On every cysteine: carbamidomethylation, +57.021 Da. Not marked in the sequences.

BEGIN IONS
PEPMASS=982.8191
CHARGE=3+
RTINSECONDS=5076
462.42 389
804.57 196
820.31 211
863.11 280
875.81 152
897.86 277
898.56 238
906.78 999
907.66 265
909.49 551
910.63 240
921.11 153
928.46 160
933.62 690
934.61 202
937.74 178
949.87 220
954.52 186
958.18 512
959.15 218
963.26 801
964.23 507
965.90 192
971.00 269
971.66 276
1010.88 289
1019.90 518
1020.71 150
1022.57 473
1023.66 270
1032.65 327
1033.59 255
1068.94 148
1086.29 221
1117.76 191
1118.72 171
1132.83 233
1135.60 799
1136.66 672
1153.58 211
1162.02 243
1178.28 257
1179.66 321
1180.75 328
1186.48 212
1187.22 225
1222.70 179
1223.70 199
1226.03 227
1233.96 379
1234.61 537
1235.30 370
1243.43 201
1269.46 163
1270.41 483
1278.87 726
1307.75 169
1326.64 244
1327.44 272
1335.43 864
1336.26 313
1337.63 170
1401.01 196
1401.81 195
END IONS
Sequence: FFDSQGQVLLSDSNTQFVEQTIAIMK
How sure: 0.99
Precursor error: -4.3 ppm
Explained intensity: 58%
Bonds covered: 18 of 25
Source protein: Neurofibromin (Nf1, Q04690)
Location: 946-971
Observed mass: 2945.435 Da
Interpreted peaks: y4 at 462.42, y7 at 804.57, b15 2+ at 820.31, y15 2+ at 863.11, y16 2+ at 906.78, b8 at 909.49, b8 M+1 at 910.63, y8 at 933.62, y8 M+1 at 934.61, b17 2+ at 958.18, y17 2+ at 963.26, y18 2+ at 1019.90, b9 at 1022.57, b9 M+1 at 1023.66, y9 at 1032.65, y9 M+1 at 1033.59, b10 at 1135.60, b10 M+1 at 1136.66, y21 2+ at 1162.02, y10 at 1179.66, b21 2+ at 1186.48, b11 at 1222.70, y22 2+ at 1226.03, b22 2+ at 1243.43, y23 2+ at 1269.46, b23 2+ at 1278.87, y11 at 1307.75, b24 2+ at 1335.43, b12 at 1337.63, b25 2+ at 1401.01

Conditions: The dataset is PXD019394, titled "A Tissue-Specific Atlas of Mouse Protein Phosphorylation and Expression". Sample: Mus musculus. Sample conditions: run type: fraction series; material: brain; extract: whole proteome, in-gel tryptic digest; fraction: 2. enzyme=trypsin. Spectra were acquired by CID fragmentation; the instrument was LTQ Orbitrap. Fragment m/z values are accurate only to about 0.5.